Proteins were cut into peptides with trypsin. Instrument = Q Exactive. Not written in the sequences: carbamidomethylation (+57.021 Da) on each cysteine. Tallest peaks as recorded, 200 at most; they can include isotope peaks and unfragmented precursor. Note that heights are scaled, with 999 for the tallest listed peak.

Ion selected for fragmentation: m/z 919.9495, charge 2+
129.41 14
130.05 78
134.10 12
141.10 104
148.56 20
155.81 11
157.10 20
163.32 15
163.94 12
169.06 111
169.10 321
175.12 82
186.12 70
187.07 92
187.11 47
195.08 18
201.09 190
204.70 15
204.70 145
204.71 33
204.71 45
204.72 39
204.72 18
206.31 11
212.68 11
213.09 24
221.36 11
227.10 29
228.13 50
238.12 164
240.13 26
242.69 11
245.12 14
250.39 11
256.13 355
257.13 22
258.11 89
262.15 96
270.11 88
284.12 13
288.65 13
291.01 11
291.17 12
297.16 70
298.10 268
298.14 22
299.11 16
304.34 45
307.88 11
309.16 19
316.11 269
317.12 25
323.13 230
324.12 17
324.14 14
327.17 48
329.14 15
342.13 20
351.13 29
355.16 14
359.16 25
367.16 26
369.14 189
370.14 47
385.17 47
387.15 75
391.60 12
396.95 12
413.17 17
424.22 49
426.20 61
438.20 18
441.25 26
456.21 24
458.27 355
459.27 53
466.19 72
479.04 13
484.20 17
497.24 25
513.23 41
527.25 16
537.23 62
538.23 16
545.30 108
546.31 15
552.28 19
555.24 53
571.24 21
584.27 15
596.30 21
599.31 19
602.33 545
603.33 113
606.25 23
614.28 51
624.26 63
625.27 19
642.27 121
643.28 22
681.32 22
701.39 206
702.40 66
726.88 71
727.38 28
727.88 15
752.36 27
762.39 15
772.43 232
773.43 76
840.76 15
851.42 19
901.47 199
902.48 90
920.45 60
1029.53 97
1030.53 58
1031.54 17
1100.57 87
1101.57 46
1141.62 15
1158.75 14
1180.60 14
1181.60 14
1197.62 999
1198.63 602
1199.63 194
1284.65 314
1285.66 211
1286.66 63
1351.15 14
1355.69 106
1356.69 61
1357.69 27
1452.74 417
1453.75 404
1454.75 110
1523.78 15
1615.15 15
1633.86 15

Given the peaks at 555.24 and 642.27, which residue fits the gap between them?
The interval measures 87.03 and matches serine (S), residue mass 87.03.

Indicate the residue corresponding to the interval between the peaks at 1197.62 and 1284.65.
That is a gap of 87.03, so it matches serine (S) (residue mass 87.03).

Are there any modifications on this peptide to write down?
No.

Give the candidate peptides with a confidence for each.
1) EGEAPASPAQEAVGSPVSR | very high, 99%

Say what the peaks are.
[(175.12, "y1"), (262.15, "y2"), (458.27, "y4"), (545.30, "y5"), (602.33, "y6"), (701.39, "y7"), (772.43, "y8"), (901.47, "y9"), (1029.53, "y10"), (1100.57, "y11"), (1197.62, "y12"), (599.31, "y12(2+)"), (1284.65, "y13"), (1355.69, "y14"), (1452.74, "y15"), (726.88, "y15(2+)"), (1523.78, "y16"), (762.39, "y16(2+)"), (187.07, "b2"), (316.11, "b3"), (387.15, "b4"), (484.20, "b5"), (555.24, "b6"), (642.27, "b7"), (245.12, "y2-17"), (441.25, "y4-17"), (1180.60, "y12-17"), (169.06, "b2-18"), (298.10, "b3-18"), (369.14, "b4-18"), (466.19, "b5-18"), (537.23, "b6-18"), (624.26, "b7-18"), (359.16, "a4"), (456.21, "a5"), (527.25, "a6"), (614.28, "a7"), (141.10, "AP-28 internal"), (157.10, "VG internal"), (169.10, "AP internal"), (187.11, "VS internal"), (201.09, "EA internal"), (228.13, "AVG internal"), (238.12, "PAS-18 internal"), (240.13, "APA internal"), (256.13, "PAS internal"), (258.11, "QE internal"), (297.16, "PAQ internal"), (298.14, "EAP internal"), (327.17, "APAS internal"), (329.14, "AQE internal"), (355.16, "GEAP internal"), (424.22, "PASPA internal"), (426.20, "PAQE internal"), (497.24, "PAQEA internal"), (552.28, "PASPAQ internal"), (596.30, "PAQEAV internal"), (257.13, "PAS internal 13C"), (299.11, "b3-18 13C"), (317.12, "b3 13C"), (370.14, "b4-18 13C"), (459.27, "y4 13C"), (538.23, "b6-18 13C"), (546.31, "y5 13C"), (603.33, "y6 13C"), (625.27, "b7-18 13C"), (643.28, "b7 13C"), (702.40, "y7 13C"), (727.38, "y15(2+) 13C"), (727.88, "y15(2+) 13C2"), (773.43, "y8 13C"), (902.48, "y9 13C"), (1030.53, "y10 13C"), (1031.54, "y10 13C2"), (1101.57, "y11 13C"), (1181.60, "y12-17 13C"), (1198.63, "y12 13C"), (1199.63, "y12 13C2"), (1285.66, "y13 13C"), (1286.66, "y13 13C2"), (1356.69, "y14 13C"), (1357.69, "y14 13C2"), (1453.75, "y15 13C"), (1454.75, "y15 13C2")]